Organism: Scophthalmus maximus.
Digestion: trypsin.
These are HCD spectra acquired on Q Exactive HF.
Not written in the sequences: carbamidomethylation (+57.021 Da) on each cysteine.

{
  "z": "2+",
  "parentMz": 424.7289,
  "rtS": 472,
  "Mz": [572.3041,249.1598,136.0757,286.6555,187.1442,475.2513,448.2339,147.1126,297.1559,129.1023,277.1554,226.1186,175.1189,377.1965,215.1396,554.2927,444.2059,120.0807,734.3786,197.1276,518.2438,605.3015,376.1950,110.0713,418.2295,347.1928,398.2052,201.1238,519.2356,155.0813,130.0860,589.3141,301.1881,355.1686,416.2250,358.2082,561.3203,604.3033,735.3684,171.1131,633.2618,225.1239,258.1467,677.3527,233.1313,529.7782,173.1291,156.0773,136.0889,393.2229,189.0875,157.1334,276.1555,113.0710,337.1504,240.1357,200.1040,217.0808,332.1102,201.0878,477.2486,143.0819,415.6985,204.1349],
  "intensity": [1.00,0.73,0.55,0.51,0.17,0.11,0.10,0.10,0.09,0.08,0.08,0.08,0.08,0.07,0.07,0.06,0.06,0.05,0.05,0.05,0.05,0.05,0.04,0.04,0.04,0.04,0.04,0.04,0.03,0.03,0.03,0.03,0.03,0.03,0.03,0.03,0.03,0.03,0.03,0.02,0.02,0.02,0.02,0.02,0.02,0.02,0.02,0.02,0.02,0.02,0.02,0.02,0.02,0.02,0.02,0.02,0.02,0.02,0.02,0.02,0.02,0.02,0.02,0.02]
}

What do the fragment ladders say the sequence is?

At charge 2+, a precursor m/z of 424.7289 gives a neutral mass of 847.443 Da.

Take water plus a proton (19.018) as the start and read the y series from the C-terminus:
y1 147.1126: +128.0948 = K
y2 276.1555: +129.0429 = E
y3 347.1928: +71.0373 = A
y4 418.2295: +71.0367 = A
y5 475.2513: +57.0218 = G
y6 572.3041: +97.0528 = P
Remainder from the last y ion to MH+: 276.15 = a mass that would fit L/I + Y

So far the sequence reads (276.15 Da)PGAAEK, with masses in place of the unread parts.

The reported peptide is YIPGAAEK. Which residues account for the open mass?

YI accounts for the 276.15 gap (calc. 276.147).
Whole peptide: calculated 847.444 Da, measured 847.443.

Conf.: high
Fragment assignments:
147.1126 y(1)
276.1555 y(2)
347.1928 y(3)
418.2295 y(4)
475.2513 y(5)
572.3041 y(6)
286.6555 y(6) 2+
277.1554 b(2)
129.1023 y(1)-H2O
130.0860 y(1)-NH3
258.1467 y(2)-H2O
554.2927 y(6)-H2O
249.1598 a(2)
143.0819 int AA
155.0813 int PG
200.1040 int GAA
201.0878 int AE
226.1186 int PGA
297.1559 int PGAA
136.0757 Y immonium